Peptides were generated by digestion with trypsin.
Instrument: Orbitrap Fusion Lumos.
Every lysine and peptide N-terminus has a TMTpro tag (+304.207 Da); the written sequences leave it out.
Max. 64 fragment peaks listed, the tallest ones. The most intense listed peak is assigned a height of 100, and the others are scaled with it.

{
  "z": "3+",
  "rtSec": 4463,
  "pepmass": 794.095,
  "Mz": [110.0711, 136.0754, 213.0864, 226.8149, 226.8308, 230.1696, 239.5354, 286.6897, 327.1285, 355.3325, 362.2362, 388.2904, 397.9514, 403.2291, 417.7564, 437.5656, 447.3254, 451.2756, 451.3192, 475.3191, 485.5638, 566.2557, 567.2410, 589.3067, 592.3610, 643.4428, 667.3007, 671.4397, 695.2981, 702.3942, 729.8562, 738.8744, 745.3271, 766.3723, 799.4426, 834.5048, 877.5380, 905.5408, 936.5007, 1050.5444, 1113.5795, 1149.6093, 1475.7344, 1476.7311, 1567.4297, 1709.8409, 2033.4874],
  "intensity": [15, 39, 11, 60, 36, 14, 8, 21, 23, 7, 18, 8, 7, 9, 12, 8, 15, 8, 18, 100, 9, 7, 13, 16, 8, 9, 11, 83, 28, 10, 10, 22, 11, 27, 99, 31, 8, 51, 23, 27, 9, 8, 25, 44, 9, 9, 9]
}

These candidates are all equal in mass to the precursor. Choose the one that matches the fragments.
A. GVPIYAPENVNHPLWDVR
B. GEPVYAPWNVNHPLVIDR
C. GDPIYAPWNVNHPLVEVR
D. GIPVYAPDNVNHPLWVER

Candidate D. Matched b and y fragment ions: 6 for A, 2 for B, 2 for C and 14 for D.

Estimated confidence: secure, 99%
Explained peaks:
mz,ion
110.0711,immonium H
136.0754,immonium Y
213.0864,int. PD
327.1285,int. PDN
362.2362,b1
403.2291,y3
447.3254,a2
475.3191,b2
589.3067,y4
643.4428,a4
671.4397,b4
702.3942,y5
729.8562,y12-NH3^2
799.4426,y6
834.5048,b5
905.5408,b6
936.5007,y7
1050.5444,y8
1149.6093,y9
1475.7344,y12
1476.7311,y12 M+1
1709.8409,y14